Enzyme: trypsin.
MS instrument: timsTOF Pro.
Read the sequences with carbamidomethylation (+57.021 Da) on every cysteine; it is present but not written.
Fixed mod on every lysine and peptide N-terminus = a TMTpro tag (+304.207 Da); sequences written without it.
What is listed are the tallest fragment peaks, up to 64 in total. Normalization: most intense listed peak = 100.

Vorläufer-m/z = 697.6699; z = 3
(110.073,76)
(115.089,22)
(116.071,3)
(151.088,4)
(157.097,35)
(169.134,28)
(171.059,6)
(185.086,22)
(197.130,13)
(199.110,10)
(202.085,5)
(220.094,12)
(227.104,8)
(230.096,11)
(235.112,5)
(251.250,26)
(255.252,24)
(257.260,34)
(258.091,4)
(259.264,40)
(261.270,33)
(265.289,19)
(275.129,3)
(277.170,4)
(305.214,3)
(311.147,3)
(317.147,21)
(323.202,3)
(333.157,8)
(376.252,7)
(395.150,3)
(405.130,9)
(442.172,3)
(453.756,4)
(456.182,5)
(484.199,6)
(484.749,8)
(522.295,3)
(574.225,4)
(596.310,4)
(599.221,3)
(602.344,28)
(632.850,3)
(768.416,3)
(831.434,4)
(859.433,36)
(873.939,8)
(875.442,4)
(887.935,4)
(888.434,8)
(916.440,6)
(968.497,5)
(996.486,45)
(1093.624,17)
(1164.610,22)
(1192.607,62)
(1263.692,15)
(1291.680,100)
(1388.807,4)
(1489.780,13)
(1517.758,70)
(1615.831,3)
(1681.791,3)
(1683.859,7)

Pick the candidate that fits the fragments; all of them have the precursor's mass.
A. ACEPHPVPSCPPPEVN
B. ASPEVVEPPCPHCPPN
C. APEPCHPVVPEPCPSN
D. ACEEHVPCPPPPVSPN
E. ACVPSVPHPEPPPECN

Option C.

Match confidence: 99%
Matched peaks: 110.073 (Imm-H), 169.134 (int PV-CO), 197.130 (int PV), 199.110 (int PE-CO), 202.085 (y_2-H2O), 220.094 (y_2), 227.104 (int PE), 230.096 (int PC-CO), 258.091 (int PC), 305.214 (cleaved tag), 317.147 (y_3), 376.252 (b_1), 395.150 (int PCH), 522.295 (int PVVPE), 574.225 (y_5), 602.344 (b_3), 831.434 (a_5), 859.433 (b_5), 887.935 (b_13²⁺), 968.497 (a_6), 996.486 (b_6), 1164.610 (a_8), 1192.607 (b_8), 1263.692 (a_9), 1291.680 (b_9), 1489.780 (a_11), 1517.758 (b_11)